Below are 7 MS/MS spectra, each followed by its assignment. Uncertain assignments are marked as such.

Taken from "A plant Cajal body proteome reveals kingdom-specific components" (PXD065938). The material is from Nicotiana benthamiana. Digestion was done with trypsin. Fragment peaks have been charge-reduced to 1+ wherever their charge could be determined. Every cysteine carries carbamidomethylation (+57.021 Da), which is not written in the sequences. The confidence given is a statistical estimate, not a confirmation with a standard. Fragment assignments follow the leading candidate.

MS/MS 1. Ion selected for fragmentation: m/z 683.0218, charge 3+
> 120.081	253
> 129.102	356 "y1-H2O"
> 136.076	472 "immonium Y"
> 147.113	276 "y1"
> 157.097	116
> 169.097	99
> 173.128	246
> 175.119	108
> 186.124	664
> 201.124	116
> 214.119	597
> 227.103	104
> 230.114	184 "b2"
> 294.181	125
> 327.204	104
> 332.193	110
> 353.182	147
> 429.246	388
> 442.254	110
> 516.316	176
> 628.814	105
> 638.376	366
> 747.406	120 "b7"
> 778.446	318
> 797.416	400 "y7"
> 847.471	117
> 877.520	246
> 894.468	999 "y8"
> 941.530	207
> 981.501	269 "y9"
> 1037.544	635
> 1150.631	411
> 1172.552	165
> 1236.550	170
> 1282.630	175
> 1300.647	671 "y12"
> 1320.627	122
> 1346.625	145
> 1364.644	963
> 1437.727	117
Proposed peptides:
* TQIAGYLYGVSPPDNPQVK, probability 0.90
Monoisotopic mass: 2046.0422 Da | Precursor mass error: +0.7 ppm | Observed mass: 2046.044 Da | Order not shown by the fragments: T1-Q2, I3-L7, Y8-V10, P13-V18

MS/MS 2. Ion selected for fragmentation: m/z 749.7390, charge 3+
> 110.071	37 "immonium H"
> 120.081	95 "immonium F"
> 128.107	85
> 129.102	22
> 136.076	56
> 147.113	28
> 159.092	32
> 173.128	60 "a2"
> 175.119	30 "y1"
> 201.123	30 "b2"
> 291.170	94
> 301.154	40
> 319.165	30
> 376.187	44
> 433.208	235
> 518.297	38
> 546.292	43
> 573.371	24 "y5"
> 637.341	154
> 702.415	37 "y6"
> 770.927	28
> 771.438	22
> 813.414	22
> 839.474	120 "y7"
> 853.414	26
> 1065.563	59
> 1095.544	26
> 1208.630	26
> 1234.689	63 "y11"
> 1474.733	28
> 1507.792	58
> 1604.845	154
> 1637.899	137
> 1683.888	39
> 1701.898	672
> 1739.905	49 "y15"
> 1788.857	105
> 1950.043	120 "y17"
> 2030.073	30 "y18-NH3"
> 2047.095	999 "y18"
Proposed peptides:
* SLPPLFQETPNAIHELTIAR, probability 0.90
Monoisotopic mass: 2246.2059 Da | Precursor mass error: -4.8 ppm | Observed mass: 2246.195 Da | Order not shown by the fragments: S1-L2, P4-L5, F6-T9, P10-I13, L16-A19

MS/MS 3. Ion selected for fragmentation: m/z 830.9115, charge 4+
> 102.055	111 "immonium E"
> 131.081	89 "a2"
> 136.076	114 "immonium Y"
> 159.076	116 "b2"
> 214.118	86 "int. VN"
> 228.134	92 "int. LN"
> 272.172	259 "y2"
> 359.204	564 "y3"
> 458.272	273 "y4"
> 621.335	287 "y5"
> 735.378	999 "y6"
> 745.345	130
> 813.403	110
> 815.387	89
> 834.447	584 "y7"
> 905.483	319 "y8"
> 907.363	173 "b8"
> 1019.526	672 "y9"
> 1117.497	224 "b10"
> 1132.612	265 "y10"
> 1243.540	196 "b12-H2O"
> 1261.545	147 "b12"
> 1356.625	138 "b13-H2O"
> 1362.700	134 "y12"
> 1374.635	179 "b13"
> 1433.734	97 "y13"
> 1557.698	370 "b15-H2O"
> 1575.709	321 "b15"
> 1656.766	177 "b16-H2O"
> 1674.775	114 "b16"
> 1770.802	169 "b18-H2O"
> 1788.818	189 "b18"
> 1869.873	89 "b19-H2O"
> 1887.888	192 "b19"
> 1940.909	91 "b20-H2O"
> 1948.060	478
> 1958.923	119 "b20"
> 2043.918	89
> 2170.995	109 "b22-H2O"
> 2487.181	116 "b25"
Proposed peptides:
* SAEYM[Oxidation]THAPLGSLNSVGGVATEINAVNYVSPR, probability 0.99
Monoisotopic mass: 3319.6143 Da | Precursor mass error: +0.8 ppm | Observed mass: 3319.617 Da | Order not shown by the fragments: S1-A2, E3-A8, P9-L10, G11-S12, N14-S15, T21-E22, P31-R32

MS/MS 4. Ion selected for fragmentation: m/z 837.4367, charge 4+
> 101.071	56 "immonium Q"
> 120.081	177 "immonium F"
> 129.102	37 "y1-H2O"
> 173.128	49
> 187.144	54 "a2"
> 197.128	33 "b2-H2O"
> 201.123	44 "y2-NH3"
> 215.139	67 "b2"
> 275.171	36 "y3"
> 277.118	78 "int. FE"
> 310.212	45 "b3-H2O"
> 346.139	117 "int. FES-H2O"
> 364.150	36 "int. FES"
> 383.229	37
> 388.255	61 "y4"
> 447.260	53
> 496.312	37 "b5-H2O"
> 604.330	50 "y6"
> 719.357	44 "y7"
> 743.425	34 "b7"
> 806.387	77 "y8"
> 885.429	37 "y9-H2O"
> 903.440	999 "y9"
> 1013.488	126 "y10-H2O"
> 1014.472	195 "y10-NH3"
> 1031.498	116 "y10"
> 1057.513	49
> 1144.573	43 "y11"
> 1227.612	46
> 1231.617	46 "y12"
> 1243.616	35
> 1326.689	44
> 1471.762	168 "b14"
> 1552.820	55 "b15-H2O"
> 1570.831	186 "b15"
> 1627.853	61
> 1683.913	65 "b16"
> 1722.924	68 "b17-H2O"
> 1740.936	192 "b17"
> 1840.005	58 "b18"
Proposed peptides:
* ITLSVTQSKPETGEVIGVFESIQPSDTDLGAK, probability 0.99
Monoisotopic mass: 3345.7191 Da | Precursor mass error: -0.4 ppm | Observed mass: 3345.718 Da | Order not shown by the fragments: I1-T2, L3-Q7, S8-E14, F19-E20, T27-D28, G30-K32

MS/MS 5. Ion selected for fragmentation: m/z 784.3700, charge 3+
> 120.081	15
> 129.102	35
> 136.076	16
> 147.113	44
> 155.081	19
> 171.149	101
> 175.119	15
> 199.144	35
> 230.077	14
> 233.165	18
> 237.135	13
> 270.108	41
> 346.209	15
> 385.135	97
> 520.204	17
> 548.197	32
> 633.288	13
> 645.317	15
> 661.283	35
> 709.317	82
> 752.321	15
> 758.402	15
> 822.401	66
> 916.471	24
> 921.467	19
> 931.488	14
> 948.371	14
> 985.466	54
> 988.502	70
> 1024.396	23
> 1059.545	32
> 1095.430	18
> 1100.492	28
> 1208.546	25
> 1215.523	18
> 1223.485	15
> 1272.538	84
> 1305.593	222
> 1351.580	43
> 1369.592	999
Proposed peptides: no reliable match
Observed mass: 2350.088 Da

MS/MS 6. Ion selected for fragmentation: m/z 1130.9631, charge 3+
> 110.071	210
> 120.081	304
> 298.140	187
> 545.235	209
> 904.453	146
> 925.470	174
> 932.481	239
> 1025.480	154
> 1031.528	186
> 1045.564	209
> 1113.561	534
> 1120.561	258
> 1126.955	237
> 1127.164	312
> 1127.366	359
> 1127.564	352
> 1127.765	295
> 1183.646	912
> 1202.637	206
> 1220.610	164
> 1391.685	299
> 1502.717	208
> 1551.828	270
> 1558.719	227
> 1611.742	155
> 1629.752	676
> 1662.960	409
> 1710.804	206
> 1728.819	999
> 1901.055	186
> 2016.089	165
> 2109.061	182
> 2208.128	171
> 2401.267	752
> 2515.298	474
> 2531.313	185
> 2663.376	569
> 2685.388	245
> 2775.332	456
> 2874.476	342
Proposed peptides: unassigned
Observed mass: 3389.867 Da

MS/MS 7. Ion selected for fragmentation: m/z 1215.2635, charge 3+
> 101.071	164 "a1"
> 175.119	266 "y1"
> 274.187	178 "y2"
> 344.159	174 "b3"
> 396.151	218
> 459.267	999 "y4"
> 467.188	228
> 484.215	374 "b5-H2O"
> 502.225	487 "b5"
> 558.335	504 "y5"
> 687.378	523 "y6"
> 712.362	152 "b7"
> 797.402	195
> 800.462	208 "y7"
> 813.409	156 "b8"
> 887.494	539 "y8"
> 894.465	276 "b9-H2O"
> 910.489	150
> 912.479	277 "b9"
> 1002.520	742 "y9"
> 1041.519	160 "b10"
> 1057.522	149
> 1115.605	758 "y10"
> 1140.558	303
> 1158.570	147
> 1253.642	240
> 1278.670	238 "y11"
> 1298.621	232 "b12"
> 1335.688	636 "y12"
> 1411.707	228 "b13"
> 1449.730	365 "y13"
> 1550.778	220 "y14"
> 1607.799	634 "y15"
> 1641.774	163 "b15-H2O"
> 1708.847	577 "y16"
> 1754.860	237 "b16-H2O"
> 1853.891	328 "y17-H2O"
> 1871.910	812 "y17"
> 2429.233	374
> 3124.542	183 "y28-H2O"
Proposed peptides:
* QSQSAPLTVEEQIM[Oxidation]TIYTGTNGYLDSLEVGQVR, probability 0.95
Monoisotopic mass: 3642.7723 Da | Precursor mass error: -1.0 ppm | Observed mass: 3642.769 Da | Order not shown by the fragments: Q1-Q3, S4-A5, P6-L7, E11-Q12, M14-I16, G30-Q31